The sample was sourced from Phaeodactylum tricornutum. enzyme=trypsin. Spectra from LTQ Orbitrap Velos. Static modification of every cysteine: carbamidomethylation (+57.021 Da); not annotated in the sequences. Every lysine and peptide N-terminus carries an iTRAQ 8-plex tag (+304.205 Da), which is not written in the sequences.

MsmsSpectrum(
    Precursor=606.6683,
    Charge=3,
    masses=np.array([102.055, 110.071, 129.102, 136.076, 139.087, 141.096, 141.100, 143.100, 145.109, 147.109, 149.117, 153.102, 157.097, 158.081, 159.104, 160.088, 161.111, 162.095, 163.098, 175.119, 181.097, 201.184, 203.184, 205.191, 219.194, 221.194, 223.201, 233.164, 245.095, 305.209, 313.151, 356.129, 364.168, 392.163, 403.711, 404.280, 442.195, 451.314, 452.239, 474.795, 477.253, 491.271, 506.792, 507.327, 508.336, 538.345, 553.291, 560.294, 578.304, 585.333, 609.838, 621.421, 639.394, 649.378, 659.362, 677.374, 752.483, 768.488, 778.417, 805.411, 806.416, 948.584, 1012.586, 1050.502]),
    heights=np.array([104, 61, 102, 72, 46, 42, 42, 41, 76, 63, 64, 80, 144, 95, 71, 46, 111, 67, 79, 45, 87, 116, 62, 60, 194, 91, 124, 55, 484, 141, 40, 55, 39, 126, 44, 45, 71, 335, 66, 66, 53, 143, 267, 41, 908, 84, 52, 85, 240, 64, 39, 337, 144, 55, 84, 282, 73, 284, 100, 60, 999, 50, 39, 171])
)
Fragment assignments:
- 806.42: b5
- 508.34: y2
- 245.10: internal PM(ox)
- 621.42: y3
- 451.31: y1
- 768.49: y4
- 677.37: b4
- 506.79: y6++
- 578.30: b3
- 1050.50: b7
- 491.27: b2
- 305.21: intact tag
- 392.16: internal PM(ox)F
- 102.06: imm(E)
- 778.42: a5
- 560.29: b3-H2O
- 659.36: b4-H2O
- 474.80: y6-CH4SO++
- 585.33: precursor-CH4SO+++
- 649.38: a4
- 1012.59: y6
Top candidate: GESVEPM(ox)FIGK
ID confidence: 0.98
Modifications: oxidation on M7
Monoisotopic mass: 1816.9854 Da
Share of listed intensity explained: 63%
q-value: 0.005
Protein: Uncharacterized protein (PTTT1_LOCUS15980, A0A8J9X2R9)
Residues: 43-53
Taxon: Phaeodactylum tricornutum
Peptide ends: one end was not made by the enzyme